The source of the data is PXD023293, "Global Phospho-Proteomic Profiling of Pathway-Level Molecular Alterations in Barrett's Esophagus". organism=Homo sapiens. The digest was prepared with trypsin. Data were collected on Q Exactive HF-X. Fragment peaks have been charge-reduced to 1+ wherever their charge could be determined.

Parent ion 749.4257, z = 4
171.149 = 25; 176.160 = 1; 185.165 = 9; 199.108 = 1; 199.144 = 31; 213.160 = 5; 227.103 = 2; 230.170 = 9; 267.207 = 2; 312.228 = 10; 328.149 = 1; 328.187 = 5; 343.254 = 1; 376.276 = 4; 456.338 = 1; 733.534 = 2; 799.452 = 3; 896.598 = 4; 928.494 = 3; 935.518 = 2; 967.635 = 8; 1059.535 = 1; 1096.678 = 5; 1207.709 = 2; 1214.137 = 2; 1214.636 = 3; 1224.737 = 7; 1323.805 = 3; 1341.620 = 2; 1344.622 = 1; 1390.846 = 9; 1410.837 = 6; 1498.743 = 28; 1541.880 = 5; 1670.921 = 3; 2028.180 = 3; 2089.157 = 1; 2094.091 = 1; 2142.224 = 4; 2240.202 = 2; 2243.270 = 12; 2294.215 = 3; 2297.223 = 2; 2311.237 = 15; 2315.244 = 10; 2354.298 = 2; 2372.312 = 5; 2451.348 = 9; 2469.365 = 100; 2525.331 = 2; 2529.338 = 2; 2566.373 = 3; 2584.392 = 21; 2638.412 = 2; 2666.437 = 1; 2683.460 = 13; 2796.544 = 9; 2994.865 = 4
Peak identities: 171.149 (a2), 185.165 (VI-CO internal), 199.108 (PE-CO internal), 199.144 (b2), 213.160 (VI internal), 227.103 (PE internal), 230.170 (cleaved tag), 312.228 (b3), 328.149 (PET internal), 328.187 (IVD internal), 376.276 (y1), 733.534 (y2), 799.452 (PETNK[TMT6plex] internal), 896.598 (y3), 928.494 (PETNK[TMT6plex]E internal), 967.635 (y4), 1096.678 (y5), 1207.709 (y6-NH3), 1224.737 (y6), 1323.805 (y7), 1410.837 (y8), 1541.880 (y9), 1670.921 (y10), 2028.180 (y11), 2142.224 (y12), 2243.270 (y13), 2354.298 (y14-H2O), 2372.312 (y14), 2451.348 (y15-H2O), 2469.365 (y15), 2566.373 (y16-H2O), 2584.392 (y16), 2666.437 (y17-NH3), 2683.460 (y17), 2796.544 (y18)
Putative peptide: VVIVDPETNK[TMT6plex]EMSVQEAYK[TMT6plex]K[TMT6plex]
Estimated confidence: high
Lower-ranked matches: none
Modifications: a TMT 6/10/11-plex tag on K10, a TMT 6/10/11-plex tag on K19 and a TMT 6/10/11-plex tag on K20
Calculated monoisotopic mass: 2993.6716 Da
Mass error: +0.7 ppm
Explained intensity: 78%
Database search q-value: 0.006
From protein: Desmoplakin (DSP, P15924)
Position in protein: 2466-2485
Protein's organism: Homo sapiens
Observed mass: 2993.674 Da
Stretches of unproven order: none